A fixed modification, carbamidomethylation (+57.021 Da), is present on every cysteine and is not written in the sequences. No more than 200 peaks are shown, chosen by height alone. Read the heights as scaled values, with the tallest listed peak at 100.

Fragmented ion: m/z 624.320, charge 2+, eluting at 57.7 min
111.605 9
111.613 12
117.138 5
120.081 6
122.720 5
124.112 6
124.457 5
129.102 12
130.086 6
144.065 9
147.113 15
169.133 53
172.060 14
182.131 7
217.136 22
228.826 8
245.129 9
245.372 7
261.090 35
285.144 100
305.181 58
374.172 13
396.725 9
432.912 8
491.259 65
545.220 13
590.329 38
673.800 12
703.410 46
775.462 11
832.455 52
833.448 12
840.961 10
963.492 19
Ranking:
1. [Acetyl]-ELMELVWGTK - near certain
Mods: acetylation on the N-terminus; Chemical formula: C57H90N12O17S; Monoisotopic mass: 1246.6268 Da; Bonds covered: 8 of 9; Protein: Ubiquitin carboxyl-terminal hydrolase MINDY-3 (MINDY3, Q9H8M7); Protein positions: 7-16; Protein's organism: Homo sapiens; Observed mass: 1246.625 Da; Order not fixed by the main ion series: G8-T9
Fragment ions:
129.102 → y1-H2O
130.086 → y1-NH3
144.065 → a1
147.113 → y1
172.060 → b1
217.136 → internal LM-CO
245.129 → internal LM
261.090 → internal ME
285.144 → b2
305.181 → y3
374.172 → internal LME
491.259 → y4
545.220 → b4
590.329 → y5
703.410 → y6
832.455 → y7
963.492 → y8

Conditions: The sample was prepared from Homo sapiens. The peptides come from proteins digested with trypsin. Fragmentation mode: HCD.